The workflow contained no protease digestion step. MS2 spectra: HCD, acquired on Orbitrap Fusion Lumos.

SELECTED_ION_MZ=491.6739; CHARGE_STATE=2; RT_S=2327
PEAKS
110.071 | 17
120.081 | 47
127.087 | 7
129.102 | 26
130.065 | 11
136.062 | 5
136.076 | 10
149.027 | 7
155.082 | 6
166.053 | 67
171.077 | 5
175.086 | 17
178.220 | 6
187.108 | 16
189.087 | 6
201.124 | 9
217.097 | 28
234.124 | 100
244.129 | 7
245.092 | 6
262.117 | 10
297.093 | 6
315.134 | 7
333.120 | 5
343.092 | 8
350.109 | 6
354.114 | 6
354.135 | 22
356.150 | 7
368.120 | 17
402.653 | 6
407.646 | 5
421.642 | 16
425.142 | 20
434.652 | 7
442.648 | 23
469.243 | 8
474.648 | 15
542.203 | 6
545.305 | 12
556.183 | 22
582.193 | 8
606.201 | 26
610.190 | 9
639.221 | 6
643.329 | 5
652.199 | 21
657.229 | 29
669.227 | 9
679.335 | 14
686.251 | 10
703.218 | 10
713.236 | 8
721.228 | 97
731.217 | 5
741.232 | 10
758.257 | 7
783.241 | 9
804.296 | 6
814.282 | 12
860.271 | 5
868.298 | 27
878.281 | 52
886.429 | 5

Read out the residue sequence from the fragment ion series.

With m/z 491.6739 and charge 2+, the precursor has a neutral mass of 981.333 Da.

The y-ion series, read from the C-terminus, with a start of 19.018 (water plus a proton):
y1 166.053: +147.035 = M(+15.99)
y2 297.093: +131.040 = M
y3 354.114: +57.021 = G
y5 606.201: +252.087 = tentatively D + H, order unknown
y6 721.228: +115.027 = D
y7 868.298: +147.070 = F
From the last y ion to the whole peptide (MH+): 114.04 = N

The b series goes from the N-terminus, and its starting value is a proton (1.007):
b2 262.117: +261.110 = tentatively F + N, order unknown
b(n) 686.251: +424.134 = a gap (residues unknown)
Subtract the last b ion from the whole peptide (MH+, less water): 278.08 = tentatively D + Y, or M + M(+15.99), order unknown

Together the steps give NFD{252.087}GMM[Oxidation], with each open stretch written as its mass.

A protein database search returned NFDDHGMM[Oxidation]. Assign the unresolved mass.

DH weighs 252.086, for the gap of 252.087.
Peptide mass: 981.332 Da (calculated).

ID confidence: 99%
Peaks accounted for:
ion	m/z
H immonium	110.071
F immonium	120.081
y1+	166.053
a2+	234.124
b2-NH3+	245.092
b2+	262.117
y2+	297.093
y3+	354.114
int. DDH	368.120
y7-CH4SO++	402.653
int. DDHG	425.142
y7++	434.652
y5-CH4SO+	542.203
y5+	606.201
y6-CH4SO+	657.229
b6-NH3+	669.227
b6+	686.251
y6-H2O+	703.218
y6+	721.228
y7-CH4SO+	804.296
y7+	868.298